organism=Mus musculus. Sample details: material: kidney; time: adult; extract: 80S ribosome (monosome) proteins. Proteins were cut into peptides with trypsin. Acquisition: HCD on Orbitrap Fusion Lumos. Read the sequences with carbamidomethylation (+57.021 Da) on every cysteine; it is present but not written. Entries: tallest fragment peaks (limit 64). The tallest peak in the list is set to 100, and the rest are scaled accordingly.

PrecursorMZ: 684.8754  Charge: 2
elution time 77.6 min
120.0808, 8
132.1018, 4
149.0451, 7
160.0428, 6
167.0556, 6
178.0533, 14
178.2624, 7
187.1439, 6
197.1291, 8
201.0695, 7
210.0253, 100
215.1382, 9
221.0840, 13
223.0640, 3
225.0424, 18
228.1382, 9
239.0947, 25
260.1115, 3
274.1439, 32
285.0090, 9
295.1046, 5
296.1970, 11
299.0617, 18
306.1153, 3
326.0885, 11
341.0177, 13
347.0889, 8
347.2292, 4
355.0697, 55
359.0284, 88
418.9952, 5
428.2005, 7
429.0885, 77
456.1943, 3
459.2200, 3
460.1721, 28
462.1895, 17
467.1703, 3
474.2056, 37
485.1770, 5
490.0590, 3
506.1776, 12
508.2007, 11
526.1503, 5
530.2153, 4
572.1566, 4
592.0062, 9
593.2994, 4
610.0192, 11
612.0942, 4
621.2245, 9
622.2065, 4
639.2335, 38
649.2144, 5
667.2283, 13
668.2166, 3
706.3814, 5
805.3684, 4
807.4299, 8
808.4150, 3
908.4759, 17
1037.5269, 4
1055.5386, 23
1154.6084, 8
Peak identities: y3 +VTK = 347.2292; y5 +MD = 593.2994; y6 +L = 706.3814; y7 +T = 807.4299; y8 +T = 908.4759; y9 +F = 1055.5386; y10 +V = 1154.6084; b2 +LT = 215.1382; y9-H2O = 1037.5269; b2-H2O = 197.1291; b3-H2O = 296.1970; a2 = 187.1439; imm. F = 120.0808
Leading candidate: LTVFTTLMDVTK - 0.90
Modifications: none | Error: -0.6 ppm | Bond coverage: 7 of 11 | Measured neutral mass: 1367.736 Da | Order not shown by the fragments: L1-T2, M8-D9, V10-K12